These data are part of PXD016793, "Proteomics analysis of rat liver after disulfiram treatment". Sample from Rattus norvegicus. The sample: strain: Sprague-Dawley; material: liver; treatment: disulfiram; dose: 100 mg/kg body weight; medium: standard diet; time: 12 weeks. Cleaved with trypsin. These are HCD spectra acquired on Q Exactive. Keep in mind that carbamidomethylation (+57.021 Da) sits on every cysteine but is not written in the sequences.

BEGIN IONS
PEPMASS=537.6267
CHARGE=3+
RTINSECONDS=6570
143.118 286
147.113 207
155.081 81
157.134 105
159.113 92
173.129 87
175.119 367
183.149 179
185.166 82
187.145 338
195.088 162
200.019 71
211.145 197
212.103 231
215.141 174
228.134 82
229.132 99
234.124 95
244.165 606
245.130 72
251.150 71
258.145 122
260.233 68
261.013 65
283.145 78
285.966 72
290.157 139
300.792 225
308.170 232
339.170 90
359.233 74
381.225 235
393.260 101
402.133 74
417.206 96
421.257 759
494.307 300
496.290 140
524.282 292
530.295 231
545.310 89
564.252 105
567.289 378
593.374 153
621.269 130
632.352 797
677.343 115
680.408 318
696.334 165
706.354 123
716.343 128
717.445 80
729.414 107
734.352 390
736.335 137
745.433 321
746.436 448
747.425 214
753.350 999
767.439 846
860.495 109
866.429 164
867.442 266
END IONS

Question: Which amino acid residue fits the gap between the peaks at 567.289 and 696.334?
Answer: The spacing of 129.045 matches glutamate (E), whose residue mass is 129.043.

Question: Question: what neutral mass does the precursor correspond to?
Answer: Taking the proton mass 1.00728 off the m/z and then multiplying by 3 gives 1609.858 Da.

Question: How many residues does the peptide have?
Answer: Residue count: 15.

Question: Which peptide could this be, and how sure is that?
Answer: HGLIPNLLGEGTYAR (almost certain, 99%)

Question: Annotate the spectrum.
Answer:
753.350 y7
632.352 b6
421.257 b4
567.289 y5
175.119 y1
745.433 b7
308.170 b3
696.334 y6
866.429 y8
195.088 b2
290.157 b3-H2O
736.335 y7-NH3
393.260 a4
229.132 y2-NH3
717.445 a7

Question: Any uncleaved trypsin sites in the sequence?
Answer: No, none.

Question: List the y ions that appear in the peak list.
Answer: y1, y5, y6, y7 and y8.

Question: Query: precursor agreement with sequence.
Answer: Calculated m/z 537.6265 implies an error of +0.4 ppm.